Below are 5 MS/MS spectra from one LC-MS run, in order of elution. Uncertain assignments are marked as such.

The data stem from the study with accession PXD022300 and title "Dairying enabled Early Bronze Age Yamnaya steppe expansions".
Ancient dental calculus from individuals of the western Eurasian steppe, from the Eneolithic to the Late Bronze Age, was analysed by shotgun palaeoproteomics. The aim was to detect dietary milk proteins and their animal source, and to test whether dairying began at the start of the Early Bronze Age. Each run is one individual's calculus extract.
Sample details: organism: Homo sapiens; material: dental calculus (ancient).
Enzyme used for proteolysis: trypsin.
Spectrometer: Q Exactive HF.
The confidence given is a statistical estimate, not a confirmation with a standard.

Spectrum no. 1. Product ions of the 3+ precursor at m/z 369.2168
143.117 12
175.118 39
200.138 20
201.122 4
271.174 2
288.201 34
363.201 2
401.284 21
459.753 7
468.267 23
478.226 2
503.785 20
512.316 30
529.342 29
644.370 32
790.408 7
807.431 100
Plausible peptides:
* VAKYN[Deamidated]QLLR (highly likely, 95%)
Explained peaks:
143.117,a2
175.118,y1
200.138,AK internal
271.174,y2-NH3
288.201,y2
363.201,AKY internal
401.284,y3
459.753,y7-NH3(2+)
468.267,y7(2+)
478.226,AKYN[Deamidated] internal
503.785,y8(2+)
512.316,y4-NH3
529.342,y4
644.370,y5
790.408,y6-NH3
807.431,y6

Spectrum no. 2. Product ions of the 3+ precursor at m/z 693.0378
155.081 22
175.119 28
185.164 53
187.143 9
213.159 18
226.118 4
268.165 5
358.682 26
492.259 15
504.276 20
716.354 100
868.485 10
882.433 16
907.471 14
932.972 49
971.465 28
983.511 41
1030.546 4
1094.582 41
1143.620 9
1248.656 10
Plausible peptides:
* VIAQ[Deamidated]LRGEPEPGLPDVTER (highly likely, 85%)
Explained peaks:
155.081,PG internal
175.119,y1
185.164,a2
213.159,b2
268.165,PGL internal
358.682,y6(2+)
492.259,y9(2+)
504.276,y4
716.354,y6
868.485,b8
932.972,y17(2+)
983.511,y9
1094.582,b10
1248.656,b12

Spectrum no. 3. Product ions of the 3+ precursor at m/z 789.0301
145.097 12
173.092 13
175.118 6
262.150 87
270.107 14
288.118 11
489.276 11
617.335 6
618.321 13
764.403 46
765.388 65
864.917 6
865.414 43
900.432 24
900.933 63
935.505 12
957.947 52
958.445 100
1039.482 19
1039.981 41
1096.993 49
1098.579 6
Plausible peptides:
* ATN[Deamidated]YNAGDRSTDYGIFQIN[Deamidated]SR (more likely than not, 65%)
* ATN[Deamidated]YNAGDRSTDYGIFQ[Deamidated]INSR (less likely, 30%)
Positional isomers that this scan does not fully resolve.
Explained peaks for the first candidate:
145.097,a2
173.092,b2
175.118,y1
262.150,y2
270.107,b3-H2O
288.118,b3
618.321,y5
765.388,y6
865.414,y15(2+)
900.933,y16(2+)
935.505,y8
957.947,y17(2+)
958.445,y17(2+) iso1
1039.482,y18(2+)
1039.981,y18(2+) iso1
1096.993,y19(2+)

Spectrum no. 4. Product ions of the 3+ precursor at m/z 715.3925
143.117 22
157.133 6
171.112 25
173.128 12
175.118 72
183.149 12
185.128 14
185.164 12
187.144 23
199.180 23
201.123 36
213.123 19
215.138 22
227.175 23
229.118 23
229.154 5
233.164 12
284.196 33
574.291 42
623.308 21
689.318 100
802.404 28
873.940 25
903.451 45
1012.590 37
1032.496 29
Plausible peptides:
* LGILGRFPSAVETLDEQAAR picked at isotope +1 (almost certain, 99%)
Explained peaks:
143.117,a2
171.112,b2
175.118,y1
187.144,TL-CO internal
199.180,IL-CO internal
201.123,VE-CO internal
215.138,TL internal
227.175,IL internal
229.118,VE internal
284.196,b3
574.291,y5
689.318,y6
802.404,y7
873.940,y16(2+)
903.451,y8
1012.590,b10
1032.496,y9

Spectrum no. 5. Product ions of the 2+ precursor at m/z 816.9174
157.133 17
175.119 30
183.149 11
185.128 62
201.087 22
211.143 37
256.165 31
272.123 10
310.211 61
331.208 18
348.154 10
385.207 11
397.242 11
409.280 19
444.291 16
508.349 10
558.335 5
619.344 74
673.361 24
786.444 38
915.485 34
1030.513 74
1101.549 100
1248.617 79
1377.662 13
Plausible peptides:
* LAAEFADELN[Deamidated]NLGVR (more likely than not, 80%)
* LAAEFADELNN[Deamidated]LGVR (less likely, 20%)
Positional isomers that this scan does not fully resolve.
Explained peaks for the first candidate:
157.133,a2
175.119,y1
185.128,b2
201.087,AE internal
256.165,b3
272.123,AAE internal
331.208,y3
348.154,AEF internal
385.207,b4
444.291,y4
558.335,y5
673.361,y6
786.444,y7
915.485,y8
1030.513,y9
1101.549,y10
1248.617,y11
1377.662,y12